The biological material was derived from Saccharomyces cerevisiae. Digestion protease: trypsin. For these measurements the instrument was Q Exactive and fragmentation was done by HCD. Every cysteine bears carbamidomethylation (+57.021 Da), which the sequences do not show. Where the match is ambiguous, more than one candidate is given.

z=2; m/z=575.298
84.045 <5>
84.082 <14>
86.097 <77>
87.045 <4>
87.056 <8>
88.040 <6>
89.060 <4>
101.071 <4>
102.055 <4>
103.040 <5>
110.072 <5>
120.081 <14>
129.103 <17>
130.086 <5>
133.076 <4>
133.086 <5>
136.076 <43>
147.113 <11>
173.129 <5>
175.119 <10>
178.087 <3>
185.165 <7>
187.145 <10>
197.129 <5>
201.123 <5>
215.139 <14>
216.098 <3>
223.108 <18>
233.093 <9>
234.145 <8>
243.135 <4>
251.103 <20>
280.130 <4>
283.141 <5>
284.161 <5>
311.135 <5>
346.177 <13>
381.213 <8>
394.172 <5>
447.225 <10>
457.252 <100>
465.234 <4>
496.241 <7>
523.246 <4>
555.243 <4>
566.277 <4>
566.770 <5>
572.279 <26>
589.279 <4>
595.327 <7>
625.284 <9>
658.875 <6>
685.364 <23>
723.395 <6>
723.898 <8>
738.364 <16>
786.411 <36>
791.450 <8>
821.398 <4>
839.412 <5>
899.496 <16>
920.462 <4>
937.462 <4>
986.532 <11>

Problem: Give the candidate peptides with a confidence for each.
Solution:
- YSLTIDPANR: 0.99

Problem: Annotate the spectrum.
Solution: 86.097 imm(L/I), 87.056 imm(N), 88.040 imm(D), 136.076 imm(Y), 173.129 internal SL-28, 175.119 y1, 187.145 internal LT-28, 197.129 internal LT-18, 201.123 internal SL, 215.139 internal LT, 223.108 a2, 233.093 b2-18, 251.103 b2, 283.141 internal PAN, 346.177 b3-18, 447.225 b4-18, 457.252 y4, 465.234 b4, 572.279 y5, 685.364 y6, 786.411 y7, 899.496 y8, 986.532 y9

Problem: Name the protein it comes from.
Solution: Serine/threonine-protein kinase KSP1 (KSP1, P38691), residues 326 to 335.

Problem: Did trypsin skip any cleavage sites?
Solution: No site was missed.

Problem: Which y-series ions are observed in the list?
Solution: y1, y4, y5, y6, y7, y8 and y9.

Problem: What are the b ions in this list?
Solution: b2 and b4.